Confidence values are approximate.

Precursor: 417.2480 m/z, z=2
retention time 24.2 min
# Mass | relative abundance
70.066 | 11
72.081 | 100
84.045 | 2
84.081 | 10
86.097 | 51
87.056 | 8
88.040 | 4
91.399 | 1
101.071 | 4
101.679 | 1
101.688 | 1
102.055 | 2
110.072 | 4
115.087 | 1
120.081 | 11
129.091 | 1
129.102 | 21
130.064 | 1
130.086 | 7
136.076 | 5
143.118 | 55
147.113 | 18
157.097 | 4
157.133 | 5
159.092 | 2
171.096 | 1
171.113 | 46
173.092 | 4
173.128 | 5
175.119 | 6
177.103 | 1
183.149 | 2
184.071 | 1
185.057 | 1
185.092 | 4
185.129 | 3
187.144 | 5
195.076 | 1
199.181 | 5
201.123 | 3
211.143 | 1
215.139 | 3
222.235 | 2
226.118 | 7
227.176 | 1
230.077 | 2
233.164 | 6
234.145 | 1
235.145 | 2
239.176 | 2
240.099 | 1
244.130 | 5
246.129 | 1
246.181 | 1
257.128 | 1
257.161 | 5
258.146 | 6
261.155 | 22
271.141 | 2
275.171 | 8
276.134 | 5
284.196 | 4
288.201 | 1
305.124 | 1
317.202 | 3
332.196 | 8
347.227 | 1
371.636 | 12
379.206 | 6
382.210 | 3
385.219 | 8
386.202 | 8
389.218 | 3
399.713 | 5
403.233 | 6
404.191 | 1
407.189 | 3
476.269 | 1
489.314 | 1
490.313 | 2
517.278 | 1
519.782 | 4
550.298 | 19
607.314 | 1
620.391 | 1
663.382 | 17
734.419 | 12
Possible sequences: {"VALFQQK": "high, 99%"}
PTMs: none; Theoretical neutral mass: 832.4807 Da; Mass error: +0.9 ppm; Share of listed intensity explained: 70%; From protein: CN hydrolase domain-containing protein (PSYICH_LOCUS4719, A0A9P0G8M2); Position in protein: 74-80; Protein's organism: Psylliodes chrysocephalus; Observed mass: 832.481 Da; Order taken from the database: none
Fragment assignments:
- 72.081: imm V
- 84.045: imm Q-NH3
- 84.081: imm K-NH3
- 86.097: imm L/I
- 101.071: imm Q
- 120.081: imm F
- 129.102: y1-H2O
- 130.086: y1-NH3
- 143.118: a2
- 147.113: y1
- 157.133: int. AL-CO
- 171.113: b2
- 185.129: int. AL
- 257.161: y2-H2O
- 258.146: y2-NH3
- 275.171: y2
- 276.134: int. FQ
- 284.196: b3
- 332.196: y5(2+)
- 385.219: y3-H2O
- 386.202: y3-NH3
- 389.218: int. LFQ
- 403.233: y3
- 404.191: int. FQQ
- 517.278: int. LFQQ
- 550.298: y4
- 663.382: y5
- 734.419: y6

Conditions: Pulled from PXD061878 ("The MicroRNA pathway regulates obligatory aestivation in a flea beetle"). Species sampled: Psylliodes chrysocephalus. Experimental condition: material: whole body, adult females (pool of 4). The enzyme used for digestion was trypsin. Fragmentation by HCD; spectra measured on Q Exactive.